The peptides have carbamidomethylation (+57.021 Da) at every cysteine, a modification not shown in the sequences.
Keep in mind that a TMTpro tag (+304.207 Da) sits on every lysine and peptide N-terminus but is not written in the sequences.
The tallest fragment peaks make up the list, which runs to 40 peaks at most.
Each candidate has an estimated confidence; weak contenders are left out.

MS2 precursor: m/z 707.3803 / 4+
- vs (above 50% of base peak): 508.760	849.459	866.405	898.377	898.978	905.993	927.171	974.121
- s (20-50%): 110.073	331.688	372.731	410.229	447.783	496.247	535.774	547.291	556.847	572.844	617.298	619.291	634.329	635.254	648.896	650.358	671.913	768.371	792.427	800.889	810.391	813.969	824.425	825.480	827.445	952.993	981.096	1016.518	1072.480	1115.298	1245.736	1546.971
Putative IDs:
* VDSILLTHIGDDNLPGIN[+0.9840]SMLQR, probability 0.50
Identified fragments: y4 547.29, y5 634.33, y9 1016.52, y9²⁺ 508.76, b9²⁺ 648.90, b12²⁺ 792.43, b13²⁺ 849.46, b14²⁺ 905.99, y5-NH3 617.30, imm. H 110.07

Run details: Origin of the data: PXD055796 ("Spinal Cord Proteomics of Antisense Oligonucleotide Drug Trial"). The sample comes from Homo sapiens. Sample details: run type: fraction series; material: spinal cord tissue; extract: high-pH reversed-phase peptide fraction; fraction: 86. Protein cleavage by trypsin. Instrument and fragmentation method: Orbitrap Astral, HCD.